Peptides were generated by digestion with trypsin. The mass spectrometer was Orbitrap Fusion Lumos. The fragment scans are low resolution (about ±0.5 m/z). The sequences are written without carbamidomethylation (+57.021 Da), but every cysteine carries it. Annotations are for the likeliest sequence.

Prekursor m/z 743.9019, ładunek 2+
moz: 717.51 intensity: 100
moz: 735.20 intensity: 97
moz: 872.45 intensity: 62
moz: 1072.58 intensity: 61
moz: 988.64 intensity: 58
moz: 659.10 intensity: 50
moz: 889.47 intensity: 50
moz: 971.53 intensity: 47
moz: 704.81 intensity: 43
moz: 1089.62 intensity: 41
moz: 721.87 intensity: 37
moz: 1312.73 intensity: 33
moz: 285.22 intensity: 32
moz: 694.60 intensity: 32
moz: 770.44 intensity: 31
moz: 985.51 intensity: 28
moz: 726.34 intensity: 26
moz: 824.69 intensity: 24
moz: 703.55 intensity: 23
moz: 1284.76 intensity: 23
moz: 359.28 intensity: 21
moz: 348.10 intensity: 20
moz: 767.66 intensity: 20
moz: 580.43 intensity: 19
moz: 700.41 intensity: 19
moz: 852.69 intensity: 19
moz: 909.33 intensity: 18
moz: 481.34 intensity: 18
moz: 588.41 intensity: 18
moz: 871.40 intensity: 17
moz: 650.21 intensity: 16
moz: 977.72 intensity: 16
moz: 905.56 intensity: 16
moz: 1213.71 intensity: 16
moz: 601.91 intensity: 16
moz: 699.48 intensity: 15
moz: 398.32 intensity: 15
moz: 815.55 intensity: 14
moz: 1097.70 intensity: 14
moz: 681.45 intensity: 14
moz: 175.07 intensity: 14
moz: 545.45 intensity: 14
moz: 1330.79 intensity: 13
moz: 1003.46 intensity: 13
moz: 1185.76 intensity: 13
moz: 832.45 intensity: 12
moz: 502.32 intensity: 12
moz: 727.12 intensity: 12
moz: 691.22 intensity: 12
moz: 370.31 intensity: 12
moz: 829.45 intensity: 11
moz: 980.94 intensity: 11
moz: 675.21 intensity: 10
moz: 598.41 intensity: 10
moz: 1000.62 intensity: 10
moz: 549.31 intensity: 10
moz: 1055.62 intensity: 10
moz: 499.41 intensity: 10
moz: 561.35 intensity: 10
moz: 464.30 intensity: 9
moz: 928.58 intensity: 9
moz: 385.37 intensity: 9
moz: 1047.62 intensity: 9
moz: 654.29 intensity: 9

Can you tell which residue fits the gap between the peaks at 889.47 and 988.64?
A gap of 99.17 fits valine (V), residue mass 99.07.

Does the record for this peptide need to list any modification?
No modification to report.

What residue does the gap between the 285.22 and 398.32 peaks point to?
The residue matching the gap of 113.10 is leucine or isoleucine (L/I), residue mass 113.08.

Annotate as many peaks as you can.
175.07 is y1+, 588.41 is y5+, 717.51 is y6+, 832.45 is y7+, 889.47 is y8+, 988.64 is y9+, 1089.62 is y10+, 545.45 is y10++, 601.91 is y11++, 659.10 is y12++, 694.60 is y13++, 285.22 is b3+, 398.32 is b4+, 499.41 is b5+, 598.41 is b6+, 770.44 is b8+, 1000.62 is b10+, 1213.71 is b12+, 1312.73 is b13+, 699.48 is y6-H2O+, 700.41 is y6-NH3+, 872.45 is y8-NH3+, 971.53 is y9-NH3+, 1072.58 is y10-NH3+, 481.34 is b5-H2O+, 580.43 is b6-H2O+, 370.31 is a4+, 1284.76 is a13+, 735.20 is precursor-H2O++

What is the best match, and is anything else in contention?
{"VANLTVGDETGRVR": "almost certain"}

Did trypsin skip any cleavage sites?
1 in total, after R12.

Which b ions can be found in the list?
b3, b4, b5, b6, b8, b10, b12 and b13.

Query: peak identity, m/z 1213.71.
m/z 1213.71: b12+, the first 12 residues (VANLTVGDETGR), charge 1+.